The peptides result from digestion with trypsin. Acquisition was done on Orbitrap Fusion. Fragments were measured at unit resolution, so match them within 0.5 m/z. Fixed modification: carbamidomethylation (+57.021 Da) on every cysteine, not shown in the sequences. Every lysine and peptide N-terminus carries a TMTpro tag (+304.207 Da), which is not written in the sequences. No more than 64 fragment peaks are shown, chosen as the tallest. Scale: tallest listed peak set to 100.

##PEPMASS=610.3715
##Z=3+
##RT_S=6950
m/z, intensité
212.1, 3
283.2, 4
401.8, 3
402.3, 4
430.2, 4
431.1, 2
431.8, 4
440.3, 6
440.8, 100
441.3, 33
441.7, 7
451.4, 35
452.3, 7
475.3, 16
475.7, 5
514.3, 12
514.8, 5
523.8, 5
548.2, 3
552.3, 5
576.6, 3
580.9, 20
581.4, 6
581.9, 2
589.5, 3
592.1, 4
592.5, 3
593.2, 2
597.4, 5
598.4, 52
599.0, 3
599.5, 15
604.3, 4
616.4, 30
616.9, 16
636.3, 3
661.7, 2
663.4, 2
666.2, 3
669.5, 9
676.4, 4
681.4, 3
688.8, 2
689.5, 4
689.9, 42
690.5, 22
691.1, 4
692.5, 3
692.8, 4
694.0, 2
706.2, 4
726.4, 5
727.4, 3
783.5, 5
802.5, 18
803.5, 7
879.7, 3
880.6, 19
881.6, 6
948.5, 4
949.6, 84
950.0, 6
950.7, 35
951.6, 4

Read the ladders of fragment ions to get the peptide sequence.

Precursor record: m/z 610.3715 | charge 3+ | neutral mass 1828.093 Da.

Beginning at water plus a proton (19.018), read the y ions from the C-terminus:
y1 451.4: +432.4 = K(+304.21)
y2 598.4: +147.0 = F
y3 669.5: +71.1 = A
y4 726.4: +56.9 = G
y5 783.5: +57.1 = G
y6 880.6: +97.1 = P
From the end of the y ladder to the whole peptide (MH+): 948.5 = residues not identified by this step

With a proton (1.007) as the starting point, the b ladder from the N-terminus reads:
b(n) 802.5: +801.5 = residues not identified by this step
b(n) 949.6: +147.1 = F

Together the steps give [gap 801.5]FPGGAFK, with each open stretch written as its mass.

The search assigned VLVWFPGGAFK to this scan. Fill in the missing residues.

- [TMTpro]-VLVW: calculated 801.507, observed 801.5
The whole peptide comes to 1828.090 Da, against 1828.093 measured.

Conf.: high, 99%
Fragment ions: 440.8 (y6^2), 451.4 (y1), 452.3 (y1 M+1), 475.3 (b5^2), 514.3 (y7^2), 580.9 (b8^2), 598.4 (y2), 616.4 (b3 or b9^2), 669.5 (y3), 689.9 (b10^2), 726.4 (y4), 783.5 (y5), 802.5 (b4), 803.5 (b4 M+1), 880.6 (y6), 881.6 (y6 M+1), 949.6 (b5)